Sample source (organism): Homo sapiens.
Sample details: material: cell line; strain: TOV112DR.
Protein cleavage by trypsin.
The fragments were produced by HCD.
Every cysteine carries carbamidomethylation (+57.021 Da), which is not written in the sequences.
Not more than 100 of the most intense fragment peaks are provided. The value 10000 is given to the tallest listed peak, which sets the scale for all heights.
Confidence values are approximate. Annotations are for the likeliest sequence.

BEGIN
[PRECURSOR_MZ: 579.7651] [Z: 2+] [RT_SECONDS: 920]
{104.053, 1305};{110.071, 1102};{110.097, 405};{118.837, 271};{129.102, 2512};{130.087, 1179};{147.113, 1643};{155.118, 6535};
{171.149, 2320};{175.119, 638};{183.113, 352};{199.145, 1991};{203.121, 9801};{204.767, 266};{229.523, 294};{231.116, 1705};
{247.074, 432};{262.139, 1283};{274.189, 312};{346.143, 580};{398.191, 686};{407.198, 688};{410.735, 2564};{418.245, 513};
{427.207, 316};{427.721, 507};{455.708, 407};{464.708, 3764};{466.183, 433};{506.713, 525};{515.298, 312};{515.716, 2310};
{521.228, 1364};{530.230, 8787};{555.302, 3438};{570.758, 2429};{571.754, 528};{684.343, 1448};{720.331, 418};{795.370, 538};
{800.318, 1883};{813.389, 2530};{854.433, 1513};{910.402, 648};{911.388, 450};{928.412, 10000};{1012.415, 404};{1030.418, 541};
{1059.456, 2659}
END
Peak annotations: y1 147.113; y2 262.139; y3 418.245; y4 555.302; y5 684.343; y6 813.389; y6²⁺ 407.198; y7 928.412; y7²⁺ 464.708; y8 1059.456; y8²⁺ 530.230; b2 231.116; b3 346.143; b8 1012.415; b8²⁺ 506.713; y1-H2O 129.102; y1-NH3 130.087; y6-H2O 795.370; y6-H2O²⁺ 398.191; y7-H2O 910.402; y7-NH3 911.388; y7-H2O²⁺ 455.708; y8-H2O²⁺ 521.228; a2 203.121; prec-H2O²⁺ 570.758; MD internal 247.074; immonium M 104.053; immonium H 110.071
Sequence: VMDEEHRDK
ID confidence: high, 99%
Alternatives: none in contention
Modified residues: none; Theoretical neutral mass: 1157.5135 Da; Error: +1.8 ppm; Intensity explained: 72%; Protein: WD repeat-containing protein 46 (WDR46, O15213); Protein's organism: Homo sapiens; Order taken from the database: none